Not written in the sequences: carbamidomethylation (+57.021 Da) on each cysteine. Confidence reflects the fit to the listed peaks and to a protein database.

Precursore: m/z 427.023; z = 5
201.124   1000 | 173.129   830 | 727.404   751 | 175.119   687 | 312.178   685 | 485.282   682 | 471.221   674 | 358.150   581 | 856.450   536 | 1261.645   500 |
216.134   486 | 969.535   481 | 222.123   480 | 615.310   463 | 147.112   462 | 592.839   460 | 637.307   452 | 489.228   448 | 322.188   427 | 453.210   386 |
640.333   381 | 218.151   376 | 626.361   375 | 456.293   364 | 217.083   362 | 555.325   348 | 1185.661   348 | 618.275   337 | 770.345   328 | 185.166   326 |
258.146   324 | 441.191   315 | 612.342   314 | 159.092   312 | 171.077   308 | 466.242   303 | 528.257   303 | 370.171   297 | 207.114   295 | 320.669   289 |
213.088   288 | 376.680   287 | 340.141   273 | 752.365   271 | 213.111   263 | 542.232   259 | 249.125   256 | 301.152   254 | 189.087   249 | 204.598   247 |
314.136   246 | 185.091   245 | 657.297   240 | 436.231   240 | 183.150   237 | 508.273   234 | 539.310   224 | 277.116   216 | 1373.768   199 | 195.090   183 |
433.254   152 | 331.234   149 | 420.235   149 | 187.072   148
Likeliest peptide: KGDSTETDLSKIETASHIAK
Posterior probability: 99%
Modifications: none
Formula: C89H151N25O35
Monoisotopic mass: 2130.0804 Da
Protein's organism: Verticillium dahliae
Neutral mass: 2130.079 Da
Order not shown by the fragments: K1-D3, S4-T5, T7-D8, S10-K11, S16-H17
Peaks accounted for:
* 147.112 = y1
* 201.124 = y2-NH3
* 218.151 = y2
* 301.152 = b3
* 322.188 = int HIA
* 331.234 = y3
* 370.171 = b4-H2O
* 433.254 = y12 3+
* 471.221 = b5-H2O
* 489.228 = b5
* 555.325 = y5
* 592.839 = y11 2+
* 618.275 = b6
* 626.361 = y6
* 727.404 = y7
* 856.450 = y8
* 969.535 = y9

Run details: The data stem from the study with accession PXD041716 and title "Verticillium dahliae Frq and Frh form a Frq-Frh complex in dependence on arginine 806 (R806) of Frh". The sample derives from Verticillium dahliae JR2. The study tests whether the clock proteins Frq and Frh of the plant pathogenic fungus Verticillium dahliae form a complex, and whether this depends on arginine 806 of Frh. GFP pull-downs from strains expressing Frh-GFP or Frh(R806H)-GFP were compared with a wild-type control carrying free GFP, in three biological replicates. Sample conditions: strain: JR2; material: mycelium; medium: simulated xylem medium; time: 2 days; extract: GFP pull-down eluate. The peptides result from digestion with trypsin. Data acquired on Q Exactive HF. The software merged each recognised isotope cluster into one peak at charge 1.